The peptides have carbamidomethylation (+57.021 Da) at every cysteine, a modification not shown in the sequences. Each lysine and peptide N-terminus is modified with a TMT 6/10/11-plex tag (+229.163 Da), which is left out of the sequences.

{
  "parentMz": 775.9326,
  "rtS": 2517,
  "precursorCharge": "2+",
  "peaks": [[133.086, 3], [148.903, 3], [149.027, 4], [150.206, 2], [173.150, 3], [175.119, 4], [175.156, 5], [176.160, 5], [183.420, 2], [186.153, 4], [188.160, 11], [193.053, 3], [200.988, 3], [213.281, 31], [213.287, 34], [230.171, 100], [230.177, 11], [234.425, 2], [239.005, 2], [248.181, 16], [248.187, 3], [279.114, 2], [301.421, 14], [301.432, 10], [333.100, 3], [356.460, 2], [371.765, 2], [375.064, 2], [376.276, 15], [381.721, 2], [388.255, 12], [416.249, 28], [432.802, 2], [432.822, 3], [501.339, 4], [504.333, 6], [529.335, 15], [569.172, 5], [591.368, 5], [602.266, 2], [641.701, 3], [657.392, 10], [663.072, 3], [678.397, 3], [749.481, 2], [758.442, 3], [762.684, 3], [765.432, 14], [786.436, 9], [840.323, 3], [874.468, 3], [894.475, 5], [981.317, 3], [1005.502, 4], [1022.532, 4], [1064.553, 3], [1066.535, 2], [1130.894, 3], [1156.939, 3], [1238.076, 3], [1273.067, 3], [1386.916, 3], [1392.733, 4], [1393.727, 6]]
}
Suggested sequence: WIQESSSQK [0.99]
Theoretical neutral mass: 1549.8506 Da
Mass error: +0.0 ppm
Protein match: Reelin (Reln, Q60841)
Species: Mus musculus
Precursor neutral mass: 1549.851 Da
Annotated peaks: [(230.17, "intact tag"), (376.28, "y1"), (388.26, "a1"), (416.25, "b1"), (501.34, "a2"), (504.33, "y2"), (529.34, "b2"), (591.37, "y3"), (657.39, "b3"), (678.40, "y4"), (758.44, "a4"), (765.43, "y5"), (786.44, "b4"), (894.48, "y6"), (1005.50, "y7-NH3"), (1022.53, "y7")]

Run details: Sample origin: Mus musculus. Sample conditions: run type: fraction series; material: hippocampus; time: 12 months of age; extract: RIPA-insoluble fraction (8 M urea, 2% SDS); tmt mix: wild type and N40K transgenic; fraction: 15. The peptides result from digestion with trypsin. How were the spectra acquired? On Q Exactive HF, using HCD.